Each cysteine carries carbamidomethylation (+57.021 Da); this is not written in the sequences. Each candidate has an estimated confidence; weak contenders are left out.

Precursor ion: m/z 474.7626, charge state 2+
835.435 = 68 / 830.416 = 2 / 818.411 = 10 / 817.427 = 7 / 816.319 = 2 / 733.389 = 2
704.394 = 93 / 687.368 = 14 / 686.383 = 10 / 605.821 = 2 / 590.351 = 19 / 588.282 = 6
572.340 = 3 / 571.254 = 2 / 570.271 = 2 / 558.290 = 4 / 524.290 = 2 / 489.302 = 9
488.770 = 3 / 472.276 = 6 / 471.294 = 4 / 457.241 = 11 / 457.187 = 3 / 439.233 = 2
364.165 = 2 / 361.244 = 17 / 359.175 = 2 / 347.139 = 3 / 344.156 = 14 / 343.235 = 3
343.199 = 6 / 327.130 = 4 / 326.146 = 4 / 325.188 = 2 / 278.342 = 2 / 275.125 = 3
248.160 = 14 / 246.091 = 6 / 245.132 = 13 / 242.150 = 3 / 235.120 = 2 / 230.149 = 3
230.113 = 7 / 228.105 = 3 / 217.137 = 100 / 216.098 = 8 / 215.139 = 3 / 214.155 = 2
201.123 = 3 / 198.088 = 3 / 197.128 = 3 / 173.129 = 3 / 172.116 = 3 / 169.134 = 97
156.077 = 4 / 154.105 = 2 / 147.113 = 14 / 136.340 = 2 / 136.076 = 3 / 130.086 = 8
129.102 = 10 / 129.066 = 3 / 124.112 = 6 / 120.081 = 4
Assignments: 147.113 = y1, 248.160 = y2, 361.244 = y3, 489.302 = y4, 590.351 = y5, 704.394 = y6, 835.435 = y7, 245.132 = b2, 359.175 = b3, 588.282 = b5, 129.102 = y1-H2O, 130.086 = y1-NH3, 230.149 = y2-H2O, 343.235 = y3-H2O, 471.294 = y4-H2O, 472.276 = y4-NH3, 572.340 = y5-H2O, 686.383 = y6-H2O, 687.368 = y6-NH3, 817.427 = y7-H2O, 818.411 = y7-NH3, 570.271 = b5-H2O, 571.254 = b5-NH3, 217.137 = a2, 197.128 = LT-H2O internal, 198.088 = NT-H2O internal, 214.155 = QL-CO internal, 215.139 = LT internal, 216.098 = NT internal, 230.113 = TQ internal, 242.150 = QL internal, 246.091 = MN internal, 325.188 = TQL-H2O internal, 326.146 = NTQ-H2O internal, 343.199 = TQL internal, 344.156 = NTQ internal, 347.139 = MNT internal, 457.241 = NTQL internal
Assignment: IMNTQLTK (confident)
PTMs: none; Monoisotopic mass: 947.5110 Da; Bond coverage: 7 of 7; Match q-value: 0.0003; Order not shown by the fragments: none

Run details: Digest: trypsin. MS instrument: Orbitrap Exploris 480 | fragmentation: HCD.